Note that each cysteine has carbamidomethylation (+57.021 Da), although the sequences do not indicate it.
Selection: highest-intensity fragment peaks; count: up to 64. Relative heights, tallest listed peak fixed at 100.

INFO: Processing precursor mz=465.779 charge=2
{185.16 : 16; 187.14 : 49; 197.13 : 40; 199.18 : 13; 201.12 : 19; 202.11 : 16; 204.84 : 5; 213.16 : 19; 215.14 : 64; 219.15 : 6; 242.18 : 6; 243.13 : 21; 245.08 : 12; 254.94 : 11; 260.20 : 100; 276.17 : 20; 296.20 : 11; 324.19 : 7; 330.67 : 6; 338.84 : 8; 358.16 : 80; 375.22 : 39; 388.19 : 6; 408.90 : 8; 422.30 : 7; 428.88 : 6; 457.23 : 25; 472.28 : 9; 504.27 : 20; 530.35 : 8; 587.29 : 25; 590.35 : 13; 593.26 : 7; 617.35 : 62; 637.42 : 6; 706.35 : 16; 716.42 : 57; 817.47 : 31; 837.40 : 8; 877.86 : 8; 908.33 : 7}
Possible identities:
  LTVLEDLK (confident, 99%)
Chemical formula: C42H75N9O14
Theoretical neutral mass: 929.5433 Da
Matched intensity: 74%
Cleavages seen: 6 of 7
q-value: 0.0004
Protein match: T cell receptor beta chain MC.7.G5 (TRB, P0DTU4)
Observed mass: 929.543 Da
Order taken from the database: L7-K8
Assignments:
{185.16 : 16 = int. VL-CO; 187.14 : 49 = a2; 197.13 : 40 = b2-H2O; 199.18 : 13 = unassigned; 201.12 : 19 = int. TV; 202.11 : 16 = unassigned; 204.84 : 5 = unassigned; 213.16 : 19 = int. VL; 215.14 : 64 = b2; 219.15 : 6 = unassigned; 242.18 : 6 = unassigned; 243.13 : 21 = int. LE; 245.08 : 12 = int. ED; 254.94 : 11 = unassigned; 260.20 : 100 = y2; 276.17 : 20 = unassigned; 296.20 : 11 = b3-H2O; 324.19 : 7 = unassigned; 330.67 : 6 = unassigned; 338.84 : 8 = unassigned; 358.16 : 80 = int. LED; 375.22 : 39 = y3; 388.19 : 6 = unassigned; 408.90 : 8 = unassigned; 422.30 : 7 = unassigned; 428.88 : 6 = unassigned; 457.23 : 25 = int. VLED; 472.28 : 9 = unassigned; 504.27 : 20 = y4; 530.35 : 8 = unassigned; 587.29 : 25 = unassigned; 590.35 : 13 = unassigned; 593.26 : 7 = unassigned; 617.35 : 62 = y5; 637.42 : 6 = unassigned; 706.35 : 16 = unassigned; 716.42 : 57 = y6; 817.47 : 31 = y7; 837.40 : 8 = unassigned; 877.86 : 8 = unassigned; 908.33 : 7 = unassigned}

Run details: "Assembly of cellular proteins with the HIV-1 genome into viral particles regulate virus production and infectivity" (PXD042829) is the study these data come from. The biological material was derived from Homo sapiens. Cleavage enzyme: trypsin. Source instrument: Q Exactive. Multiply charged fragments may be listed at their singly charged m/z, since the data were charge-deconvoluted.